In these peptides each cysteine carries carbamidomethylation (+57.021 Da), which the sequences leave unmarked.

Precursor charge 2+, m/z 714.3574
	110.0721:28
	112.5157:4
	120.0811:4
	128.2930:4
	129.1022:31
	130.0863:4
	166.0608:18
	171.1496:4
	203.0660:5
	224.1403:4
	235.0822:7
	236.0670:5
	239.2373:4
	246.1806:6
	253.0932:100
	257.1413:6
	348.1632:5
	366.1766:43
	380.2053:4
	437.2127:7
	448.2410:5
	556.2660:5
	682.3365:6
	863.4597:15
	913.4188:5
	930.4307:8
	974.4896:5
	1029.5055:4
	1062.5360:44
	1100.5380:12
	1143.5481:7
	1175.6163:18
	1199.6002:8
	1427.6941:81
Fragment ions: y2 246.1806; y4 448.2410; y9 863.4597; y11 1062.5360; y12 1175.6163; b2 253.0932; b3 366.1766; b4 437.2127; y1-H2O 129.1022; y1-NH3 130.0863; y10-NH3 974.4896; b2-H2O 235.0822; b3-H2O 348.1632; SD internal 203.0660; imm(H) 110.0721
Suggested sequence: DHIAQGGSLTSDVK - strong, 90%
Formula: C59H98N18O23; Theoretical neutral mass: 1426.7052 Da; Error: -3.5 ppm; Backbone bonds with an ion: 6 of 13; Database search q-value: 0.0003; Organism: Sordaria macrospora; Residues the ladder does not order: D1-H2, G6-T10, S11-D12, V13-K14

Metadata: The sample derives from Sordaria macrospora. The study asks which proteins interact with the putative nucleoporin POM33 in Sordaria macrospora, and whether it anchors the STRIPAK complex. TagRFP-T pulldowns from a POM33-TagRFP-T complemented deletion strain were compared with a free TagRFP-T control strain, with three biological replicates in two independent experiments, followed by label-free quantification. Mycelium grown 3 d in liquid BMM; anti-TagRFP-T immunoprecipitation on Protein G Dynabeads; SDS-PAGE, lanes cut into 4 pieces, tryptic in-gel digestion, C18 StageTips; nanoLC C18 94 min gradient, Q Exactive HF, top10 HCD DDA; MaxQuant LFQ. Sample details: material: mycelium; medium: biomalt maize medium (BMM), liquid; time: 3 days growth; extract: anti-TagRFP-T pulldown, in-gel tryptic digest. The protease used was trypsin. Analysis was carried out on Q Exactive HF. Charge deconvolution was applied to those fragments whose charge was readable.